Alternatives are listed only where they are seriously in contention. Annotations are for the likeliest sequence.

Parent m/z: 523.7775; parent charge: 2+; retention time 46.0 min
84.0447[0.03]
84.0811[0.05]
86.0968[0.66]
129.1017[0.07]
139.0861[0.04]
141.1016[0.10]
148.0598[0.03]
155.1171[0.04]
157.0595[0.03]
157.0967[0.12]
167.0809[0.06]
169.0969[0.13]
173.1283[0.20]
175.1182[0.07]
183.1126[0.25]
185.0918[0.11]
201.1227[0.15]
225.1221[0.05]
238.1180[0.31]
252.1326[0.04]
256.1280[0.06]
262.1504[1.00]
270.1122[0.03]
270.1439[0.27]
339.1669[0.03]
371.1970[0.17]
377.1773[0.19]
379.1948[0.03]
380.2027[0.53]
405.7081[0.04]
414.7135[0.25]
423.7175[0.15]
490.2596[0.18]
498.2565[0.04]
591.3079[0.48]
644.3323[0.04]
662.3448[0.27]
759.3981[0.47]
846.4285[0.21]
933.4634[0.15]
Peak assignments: {"y1": 175.1182, "y7": 846.4285, "y7++": 423.7175, "y8": 933.4634, "b2": 201.1227, "y7-H2O++": 414.7135, "b2-H2O": 183.1126, "a2": 173.1283, "Imm-E-H2O": 84.0447, "Imm-L/I": 86.0968}
What it could be: {"LSELVESNR": 0.90}
Mods: none
Bonds covered: 3 of 8
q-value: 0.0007
Protein match: Magnesium transport protein CorA (corA, A0ABM5LU64)
Location: 225-233
Species: Bacillus atrophaeus
Residues the ladder does not order: E3-N8

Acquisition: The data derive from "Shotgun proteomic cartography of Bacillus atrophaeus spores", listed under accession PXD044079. Source species: Bacillus atrophaeus ATCC 9372. Experimental condition: strain: ATCC 9372; material: spores; extract: SDS-PAGE single band, trypsin digest. The peptides come from proteins digested with trypsin. Instrument of acquisition: Q Exactive HF.